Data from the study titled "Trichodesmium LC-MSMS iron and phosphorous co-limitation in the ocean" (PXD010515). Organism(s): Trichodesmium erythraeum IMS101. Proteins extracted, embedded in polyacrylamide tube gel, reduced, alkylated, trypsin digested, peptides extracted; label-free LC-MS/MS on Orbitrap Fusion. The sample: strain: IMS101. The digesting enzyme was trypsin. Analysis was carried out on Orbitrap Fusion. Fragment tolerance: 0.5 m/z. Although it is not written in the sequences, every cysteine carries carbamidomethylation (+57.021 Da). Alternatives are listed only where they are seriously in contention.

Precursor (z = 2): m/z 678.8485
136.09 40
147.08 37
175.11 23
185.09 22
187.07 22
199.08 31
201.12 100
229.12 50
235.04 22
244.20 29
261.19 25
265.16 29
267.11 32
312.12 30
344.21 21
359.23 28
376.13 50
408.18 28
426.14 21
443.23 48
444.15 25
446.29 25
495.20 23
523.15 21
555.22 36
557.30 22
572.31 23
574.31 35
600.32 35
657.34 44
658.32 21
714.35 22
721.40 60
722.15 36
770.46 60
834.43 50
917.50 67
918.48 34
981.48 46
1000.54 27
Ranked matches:
1. DLM(ox)FLM(ox)QSVIK 0.99
Modified residues: oxidation on M3 and oxidation on M6 | Calculated mass: 1355.6829 Da | Precursor error: -0.3 ppm | Intensity explained: 39% | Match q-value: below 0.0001 | Order taken from the database: D1-L2, V9-I10
Peak identities: 147.08 y1 | 201.12 a2 | 229.12 b2 | 359.23 y3 | 376.13 b3 | 446.29 y4 | 495.20 a4 | 523.15 b4 | 557.30 y5-NH3 | 574.31 y5 | 721.40 y6 | 834.43 y7 | 981.48 y8